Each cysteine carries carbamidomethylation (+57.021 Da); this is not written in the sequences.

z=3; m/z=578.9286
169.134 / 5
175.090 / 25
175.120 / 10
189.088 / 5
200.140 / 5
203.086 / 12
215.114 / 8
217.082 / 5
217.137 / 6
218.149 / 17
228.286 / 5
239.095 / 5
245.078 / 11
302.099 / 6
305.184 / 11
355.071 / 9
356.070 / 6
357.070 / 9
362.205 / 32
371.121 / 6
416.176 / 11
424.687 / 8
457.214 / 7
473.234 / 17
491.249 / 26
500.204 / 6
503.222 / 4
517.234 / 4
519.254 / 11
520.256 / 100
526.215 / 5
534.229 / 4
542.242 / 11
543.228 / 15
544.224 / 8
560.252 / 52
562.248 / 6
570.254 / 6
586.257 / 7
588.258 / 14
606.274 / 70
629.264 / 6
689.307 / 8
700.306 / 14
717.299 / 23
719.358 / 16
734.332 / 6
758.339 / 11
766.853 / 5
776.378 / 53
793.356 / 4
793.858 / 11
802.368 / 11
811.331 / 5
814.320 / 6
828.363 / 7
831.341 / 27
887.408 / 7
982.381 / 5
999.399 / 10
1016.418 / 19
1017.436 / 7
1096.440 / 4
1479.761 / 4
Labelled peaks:
218.15	y2
305.18	y3
362.21	y4
491.25	y5
606.27	y6
719.36	y7
776.38	y8
766.85	y14++
802.37	y15++
203.09	b2
473.23	b4
588.26	b5
717.30	b6
831.34	b7
416.18	b7++
1016.42	b9
200.14	y2-H2O
887.41	y9-NH3
758.34	y14-NH3++
793.36	y15-H2O++
793.86	y15-NH3++
570.25	b5-H2O
814.32	b7-NH3
999.40	b9-NH3
500.20	b9-NH3++
175.09	a2
689.31	a6
217.08	int DE-CO
245.08	int DE
302.10	int DEG
457.21	int ANRD
Assignment: MANRDENQGIDEGSAK
Reliability: very strong
Competing matches: none in contention
Mods: none
Formula: C67H111N23O29S
Calculated mass: 1733.7639 Da
Error: +0.1 ppm
Explained intensity: 57%
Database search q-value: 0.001
Measured neutral mass: 1733.764 Da
Specificity: one end was not made by the enzyme
Order not fixed by the main ion series: N3-R4, A15-K16

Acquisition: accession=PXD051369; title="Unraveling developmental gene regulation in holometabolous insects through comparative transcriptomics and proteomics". Material from Bombyx mori was analysed. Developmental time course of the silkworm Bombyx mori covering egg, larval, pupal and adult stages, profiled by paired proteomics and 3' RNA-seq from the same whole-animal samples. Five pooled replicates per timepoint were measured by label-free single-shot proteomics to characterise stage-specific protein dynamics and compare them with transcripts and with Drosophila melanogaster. Recorded for this sample: material: whole animal; time: egg, freshly laid (white); stage: egg. Protein cleavage by trypsin. Tandem mass spectra were obtained on Orbitrap Exploris 480 by means of HCD fragmentation.